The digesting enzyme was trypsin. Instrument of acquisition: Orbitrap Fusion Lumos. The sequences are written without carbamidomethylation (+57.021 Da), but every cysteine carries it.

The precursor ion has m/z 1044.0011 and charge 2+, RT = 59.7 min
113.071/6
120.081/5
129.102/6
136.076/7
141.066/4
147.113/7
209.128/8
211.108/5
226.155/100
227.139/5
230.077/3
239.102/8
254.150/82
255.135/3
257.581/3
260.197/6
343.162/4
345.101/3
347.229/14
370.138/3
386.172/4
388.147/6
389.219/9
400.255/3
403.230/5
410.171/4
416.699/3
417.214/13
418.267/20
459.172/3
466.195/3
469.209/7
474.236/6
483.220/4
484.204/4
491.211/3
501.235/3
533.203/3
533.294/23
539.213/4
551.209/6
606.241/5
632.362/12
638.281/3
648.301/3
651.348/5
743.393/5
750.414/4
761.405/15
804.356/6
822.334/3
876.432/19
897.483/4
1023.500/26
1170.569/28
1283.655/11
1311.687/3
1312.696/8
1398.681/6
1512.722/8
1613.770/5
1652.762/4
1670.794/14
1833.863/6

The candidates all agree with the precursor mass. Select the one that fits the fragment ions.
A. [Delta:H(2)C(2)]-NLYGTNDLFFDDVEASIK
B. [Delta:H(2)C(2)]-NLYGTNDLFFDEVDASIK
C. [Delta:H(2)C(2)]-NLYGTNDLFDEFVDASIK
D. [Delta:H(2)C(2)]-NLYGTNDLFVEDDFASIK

Option B. Per candidate, the matched b and y ions number 19 for A, 21 for B, 19 for C and 17 for D.

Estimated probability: 85%
Assignments: y1 +K = 147.113, y2 +I = 260.197, y3 +S = 347.229, y4 +A = 418.267, y5 +D = 533.294, y6 +V = 632.362, y7 +E = 761.405, y8 +D = 876.432, y9 +F = 1023.500, y10 +F = 1170.569, y11 +L = 1283.655, y12 +D = 1398.681, y13 +N = 1512.722, y14 +T = 1613.770, y15 +G = 1670.794, y16 +Y = 1833.863, b1 +[Delta:H(2)C(2)]-N = 141.066, b2 +L = 254.150, b3 +Y = 417.214, b4 +G = 474.236, b7 +TND = 804.356, y1-H2O = 129.102, y4-H2O = 400.255, y7-H2O = 743.393, a1 = 113.071, a2 = 226.155, a3 = 389.219, internal-ND = 230.077, internal-NDL = 343.162, internal-GTND = 388.147, internal-FFD = 410.171, internal-DEVD = 459.172, internal-FDEV = 491.211, internal-FFDE = 539.213, Imm-F = 120.081, Imm-Y = 136.076